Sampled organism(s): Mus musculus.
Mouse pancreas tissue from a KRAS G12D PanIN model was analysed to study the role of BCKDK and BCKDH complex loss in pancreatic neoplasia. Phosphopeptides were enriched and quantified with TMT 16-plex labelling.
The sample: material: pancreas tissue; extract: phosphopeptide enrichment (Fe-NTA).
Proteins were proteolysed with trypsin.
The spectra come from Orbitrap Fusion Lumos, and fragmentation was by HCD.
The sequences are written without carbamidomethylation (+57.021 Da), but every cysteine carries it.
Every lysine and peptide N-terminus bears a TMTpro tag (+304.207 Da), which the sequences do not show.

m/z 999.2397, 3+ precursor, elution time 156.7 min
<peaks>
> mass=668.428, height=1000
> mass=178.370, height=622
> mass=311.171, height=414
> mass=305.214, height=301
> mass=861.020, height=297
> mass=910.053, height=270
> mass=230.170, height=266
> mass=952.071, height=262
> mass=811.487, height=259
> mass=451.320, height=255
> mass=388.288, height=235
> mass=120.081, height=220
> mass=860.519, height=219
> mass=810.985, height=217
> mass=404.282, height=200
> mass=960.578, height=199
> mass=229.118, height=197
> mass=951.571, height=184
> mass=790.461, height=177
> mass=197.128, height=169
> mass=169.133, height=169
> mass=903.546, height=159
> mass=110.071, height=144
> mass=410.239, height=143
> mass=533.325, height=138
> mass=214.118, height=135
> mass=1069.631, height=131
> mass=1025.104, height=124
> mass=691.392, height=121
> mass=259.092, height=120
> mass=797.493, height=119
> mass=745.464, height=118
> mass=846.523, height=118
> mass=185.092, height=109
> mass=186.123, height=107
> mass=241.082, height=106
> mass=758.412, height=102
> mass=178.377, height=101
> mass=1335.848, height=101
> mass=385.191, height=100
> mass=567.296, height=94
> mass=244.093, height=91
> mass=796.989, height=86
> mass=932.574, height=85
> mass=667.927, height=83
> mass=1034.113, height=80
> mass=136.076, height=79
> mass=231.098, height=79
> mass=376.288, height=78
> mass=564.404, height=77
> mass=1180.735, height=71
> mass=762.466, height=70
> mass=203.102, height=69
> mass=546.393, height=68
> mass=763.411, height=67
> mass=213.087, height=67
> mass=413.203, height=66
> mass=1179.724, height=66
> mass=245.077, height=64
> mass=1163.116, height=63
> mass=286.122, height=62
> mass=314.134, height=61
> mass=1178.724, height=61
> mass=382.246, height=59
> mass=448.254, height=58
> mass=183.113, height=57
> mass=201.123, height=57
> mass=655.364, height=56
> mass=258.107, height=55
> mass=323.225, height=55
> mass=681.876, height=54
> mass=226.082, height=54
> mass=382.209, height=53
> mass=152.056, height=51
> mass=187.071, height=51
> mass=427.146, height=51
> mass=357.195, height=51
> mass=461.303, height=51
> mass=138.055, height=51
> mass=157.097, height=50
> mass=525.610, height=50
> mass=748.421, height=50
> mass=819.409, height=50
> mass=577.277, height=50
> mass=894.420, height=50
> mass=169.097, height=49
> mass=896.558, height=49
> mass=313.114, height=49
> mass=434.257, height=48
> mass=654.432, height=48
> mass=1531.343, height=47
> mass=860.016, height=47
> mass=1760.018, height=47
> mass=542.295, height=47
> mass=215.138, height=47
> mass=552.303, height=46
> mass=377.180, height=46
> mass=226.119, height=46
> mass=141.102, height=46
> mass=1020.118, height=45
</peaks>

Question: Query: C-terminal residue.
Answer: Residue: valine (V).

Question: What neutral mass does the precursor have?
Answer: 2994.697 Da, the result of (m/z minus 1.00728) times 3.

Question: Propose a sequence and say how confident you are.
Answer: VETGVLKPGMVVTFAPVNVTTEV, 99%

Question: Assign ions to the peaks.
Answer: [(404.28, "b1"), (533.33, "b2"), (691.39, "b4"), (790.46, "b5"), (903.55, "b6"), (1335.85, "b7"), (668.43, "b7²⁺"), (745.46, "b9²⁺"), (810.99, "b10²⁺"), (860.52, "b11²⁺"), (910.05, "b12²⁺"), (960.58, "b13²⁺"), (1034.11, "b14²⁺"), (1069.63, "b15²⁺"), (229.12, "y2-H2O"), (951.57, "b13-H2O²⁺"), (952.07, "b13-NH3²⁺"), (1025.10, "b14-H2O²⁺"), (376.29, "a1"), (762.47, "a5"), (286.12, "int PGM"), (311.17, "int PVN"), (382.21, "int APVN"), (385.19, "int PGMV"), (410.24, "int PVNV"), (120.08, "F immonium"), (305.21, "tag ion"), (811.49, "b10²⁺+i"), (861.02, "b11²⁺+i")]

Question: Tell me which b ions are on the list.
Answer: b1, b2, b4, b5, b6, b7, b9, b10, b11, b12, b13, b14 and b15.

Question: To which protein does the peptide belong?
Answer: Elongation factor 1-alpha 1 (Eef1a1, P10126), residues 267 to 289.

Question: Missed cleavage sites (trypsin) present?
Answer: No, none.

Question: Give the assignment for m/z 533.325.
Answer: mz=533.325; ion=b2; description=the first 2 residues (VE), charge 1+